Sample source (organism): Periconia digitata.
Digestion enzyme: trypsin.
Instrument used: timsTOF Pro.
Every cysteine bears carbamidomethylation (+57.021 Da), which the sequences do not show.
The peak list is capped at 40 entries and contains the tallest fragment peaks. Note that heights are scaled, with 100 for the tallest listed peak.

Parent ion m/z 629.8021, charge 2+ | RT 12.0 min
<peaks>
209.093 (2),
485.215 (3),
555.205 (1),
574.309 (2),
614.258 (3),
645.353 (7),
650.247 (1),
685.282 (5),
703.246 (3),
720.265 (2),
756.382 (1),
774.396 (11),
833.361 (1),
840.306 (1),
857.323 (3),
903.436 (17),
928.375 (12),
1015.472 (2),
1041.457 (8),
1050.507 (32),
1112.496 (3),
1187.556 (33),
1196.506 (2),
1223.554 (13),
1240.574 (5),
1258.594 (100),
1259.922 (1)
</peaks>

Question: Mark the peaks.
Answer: 485.215: b4, 614.258: b5, 645.353: y6, 756.382: y7-H2O, 774.396: y7, 903.436: y8, 928.375: b8, 1041.457: b9, 1050.507: y9, 1112.496: b10, 1187.556: y10, 1258.594: parent

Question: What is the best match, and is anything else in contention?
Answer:
  AHFEEAQDIAK: near certain, 99%

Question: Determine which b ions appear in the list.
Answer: b4, b5, b8, b9 and b10.

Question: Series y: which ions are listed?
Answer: y6, y7, y8, y9 and y10.